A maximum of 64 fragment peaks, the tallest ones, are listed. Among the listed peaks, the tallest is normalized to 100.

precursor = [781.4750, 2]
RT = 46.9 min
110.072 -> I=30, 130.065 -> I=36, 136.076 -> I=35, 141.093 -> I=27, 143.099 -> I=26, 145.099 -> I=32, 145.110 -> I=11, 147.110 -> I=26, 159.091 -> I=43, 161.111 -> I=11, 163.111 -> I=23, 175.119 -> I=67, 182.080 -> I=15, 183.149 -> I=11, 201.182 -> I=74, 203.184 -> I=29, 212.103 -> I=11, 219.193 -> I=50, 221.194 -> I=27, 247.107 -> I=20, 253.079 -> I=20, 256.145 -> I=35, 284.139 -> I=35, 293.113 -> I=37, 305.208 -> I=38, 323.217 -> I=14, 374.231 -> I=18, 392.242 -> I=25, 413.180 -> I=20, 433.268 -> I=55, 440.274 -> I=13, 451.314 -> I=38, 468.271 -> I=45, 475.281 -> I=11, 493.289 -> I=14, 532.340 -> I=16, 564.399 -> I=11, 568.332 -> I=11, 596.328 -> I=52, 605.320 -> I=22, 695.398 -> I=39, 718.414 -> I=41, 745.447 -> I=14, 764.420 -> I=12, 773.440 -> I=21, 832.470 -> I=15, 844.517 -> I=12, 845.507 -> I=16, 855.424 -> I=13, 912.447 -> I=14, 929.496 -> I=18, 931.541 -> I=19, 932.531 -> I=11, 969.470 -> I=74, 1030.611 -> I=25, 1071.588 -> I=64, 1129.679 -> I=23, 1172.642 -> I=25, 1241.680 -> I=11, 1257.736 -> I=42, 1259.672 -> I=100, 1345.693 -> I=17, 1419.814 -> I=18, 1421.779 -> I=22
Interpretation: (+304.21)-QVVNVPSFIVR (very high)
Mass error: +3.8 ppm
Matched intensity: 15%
Protein match: Small ribosomal subunit protein uS4 (C7M84_017395, A0A3R7P9M4)
Taxon: Penaeus vannamei
Neutral mass: 1560.935 Da
Residues whose order the peaks leave open: P6-V10
Ions assigned: y1 (175.119), b1 (433.268), b2 (532.340), y6 (718.414), b4 (745.447), b5 (844.517), y8 (931.541), y9 (1030.611), y10 (1129.679)

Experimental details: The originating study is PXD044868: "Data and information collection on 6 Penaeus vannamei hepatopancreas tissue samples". Derived from Penaeus vannamei. Conditions of this sample: material: hepatopancreas; treatment: white spot syndrome virus infection; time: 12 h post infection. The digestion used trypsin. Source instrument: Q Exactive HF.